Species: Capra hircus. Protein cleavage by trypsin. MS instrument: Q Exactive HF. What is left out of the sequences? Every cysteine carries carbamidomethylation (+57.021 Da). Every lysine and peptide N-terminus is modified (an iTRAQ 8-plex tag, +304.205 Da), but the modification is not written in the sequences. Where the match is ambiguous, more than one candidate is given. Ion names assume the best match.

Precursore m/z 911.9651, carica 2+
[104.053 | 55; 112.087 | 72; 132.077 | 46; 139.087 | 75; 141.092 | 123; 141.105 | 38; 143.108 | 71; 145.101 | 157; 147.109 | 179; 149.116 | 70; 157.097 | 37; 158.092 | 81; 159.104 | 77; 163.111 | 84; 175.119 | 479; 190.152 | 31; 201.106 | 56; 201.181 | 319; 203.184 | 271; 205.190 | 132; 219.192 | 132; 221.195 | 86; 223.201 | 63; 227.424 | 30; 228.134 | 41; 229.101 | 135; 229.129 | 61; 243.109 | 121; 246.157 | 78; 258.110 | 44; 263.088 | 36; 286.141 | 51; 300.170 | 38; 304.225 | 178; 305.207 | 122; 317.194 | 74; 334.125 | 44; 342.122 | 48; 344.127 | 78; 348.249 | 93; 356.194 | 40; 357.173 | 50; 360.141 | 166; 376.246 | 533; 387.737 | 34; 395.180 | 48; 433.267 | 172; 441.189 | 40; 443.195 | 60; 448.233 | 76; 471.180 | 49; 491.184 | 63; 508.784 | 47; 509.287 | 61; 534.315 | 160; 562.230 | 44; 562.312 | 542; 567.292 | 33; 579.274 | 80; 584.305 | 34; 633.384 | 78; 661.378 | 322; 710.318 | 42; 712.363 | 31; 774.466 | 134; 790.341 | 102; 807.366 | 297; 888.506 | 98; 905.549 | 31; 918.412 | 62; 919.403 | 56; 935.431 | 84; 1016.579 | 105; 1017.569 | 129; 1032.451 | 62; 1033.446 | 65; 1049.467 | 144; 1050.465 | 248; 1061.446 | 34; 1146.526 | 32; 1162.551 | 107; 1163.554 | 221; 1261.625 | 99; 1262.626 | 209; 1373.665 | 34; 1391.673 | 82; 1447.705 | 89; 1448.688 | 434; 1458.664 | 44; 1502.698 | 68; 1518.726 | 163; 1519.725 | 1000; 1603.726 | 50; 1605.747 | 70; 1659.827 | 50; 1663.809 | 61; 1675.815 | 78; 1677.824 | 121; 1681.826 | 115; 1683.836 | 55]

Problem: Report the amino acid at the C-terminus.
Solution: Arginine (R).

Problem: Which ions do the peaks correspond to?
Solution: 104.053 (imm M); 112.087 (imm R-17); 158.092 (y1-17); 175.119 (y1); 229.129 (y2-17); 246.157 (y2); 286.141 (int GEV); 300.170 (y3-17); 317.194 (y3); 334.125 (int MMA); 348.249 (a1); 356.194 (int INQ); 360.141 (int PMM); 376.246 (b1); 433.267 (b2); 448.233 (y4); 491.184 (int PMMM); 534.315 (a3); 562.312 (b3); 579.274 (y5); 633.384 (a4); 661.378 (b4); 710.318 (y6); 774.466 (b5); 790.341 (y7-17); 807.366 (y7); 888.506 (b6); 918.412 (y8-17); 935.431 (y8); 1016.579 (b7); 1032.451 (y9-17); 1033.446 (y9-17 iso1); 1049.467 (y9); 1162.551 (y10); 1261.625 (y11); 1447.705 (y13)

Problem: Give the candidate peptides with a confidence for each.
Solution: AGEVINQPMMMAAR [firm]